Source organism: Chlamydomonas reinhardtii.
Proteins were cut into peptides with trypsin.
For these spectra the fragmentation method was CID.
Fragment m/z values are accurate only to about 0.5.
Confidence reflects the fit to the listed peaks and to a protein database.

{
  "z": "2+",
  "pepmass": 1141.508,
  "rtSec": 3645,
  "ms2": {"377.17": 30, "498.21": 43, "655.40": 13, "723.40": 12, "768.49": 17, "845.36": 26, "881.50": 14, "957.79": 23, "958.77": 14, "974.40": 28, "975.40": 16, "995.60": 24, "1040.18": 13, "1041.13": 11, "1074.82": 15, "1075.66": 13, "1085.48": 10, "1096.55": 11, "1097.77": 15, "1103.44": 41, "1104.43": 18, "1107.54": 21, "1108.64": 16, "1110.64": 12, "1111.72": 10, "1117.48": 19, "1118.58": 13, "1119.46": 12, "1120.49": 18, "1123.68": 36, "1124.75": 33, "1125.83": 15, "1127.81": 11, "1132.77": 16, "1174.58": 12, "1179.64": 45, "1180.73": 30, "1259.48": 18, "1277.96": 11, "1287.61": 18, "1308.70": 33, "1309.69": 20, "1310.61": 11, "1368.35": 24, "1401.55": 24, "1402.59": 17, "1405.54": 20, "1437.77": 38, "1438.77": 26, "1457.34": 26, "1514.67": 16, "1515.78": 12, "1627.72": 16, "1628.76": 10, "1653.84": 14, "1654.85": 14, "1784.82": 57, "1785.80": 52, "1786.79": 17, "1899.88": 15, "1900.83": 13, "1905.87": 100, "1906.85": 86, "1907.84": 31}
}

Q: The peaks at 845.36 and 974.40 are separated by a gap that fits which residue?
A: Subtraction gives 129.04, which matches the residue mass of glutamate (E) (129.04).

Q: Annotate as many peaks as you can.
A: {"y3 +AMR": 377.17, "y5 +YD": 655.40, "y6 +L": 768.49, "y7 +L": 881.50, "y8 +N": 995.60, "y9 +L": 1108.64, "y10 +A": 1179.64, "y11 +E": 1308.70, "y12 +E": 1437.77, "y14 +SE": 1653.84, "y15 +M": 1784.82, "y16 +D": 1899.88, "b4": 498.21, "b7 +MSE": 845.36, "b8 +E": 974.40, "b9 +E": 1103.44, "b10 +A": 1174.58, "b11 +L": 1287.61, "b12 +N": 1401.55, "b13 +L": 1514.67, "b14 +L": 1627.72, "b16 +YD": 1905.87, "b9-H2O": 1085.48, "precursor-H2O++": 1132.77, "b8 isotope": 975.40, "b9 isotope": 1104.43, "y10 isotope": 1180.73, "y11 isotope": 1309.69, "b12 isotope": 1402.59, "y12 isotope": 1438.77, "b13 isotope": 1515.78, "b14 isotope": 1628.76, "y14 isotope": 1654.85, "y15 isotope": 1785.80, "y16 isotope": 1900.83, "b16 isotope": 1906.85}

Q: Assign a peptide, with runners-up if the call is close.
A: [Gln->pyro-Glu]-QRDDMSEEEALNLLYDAMR
Est. probability: 99%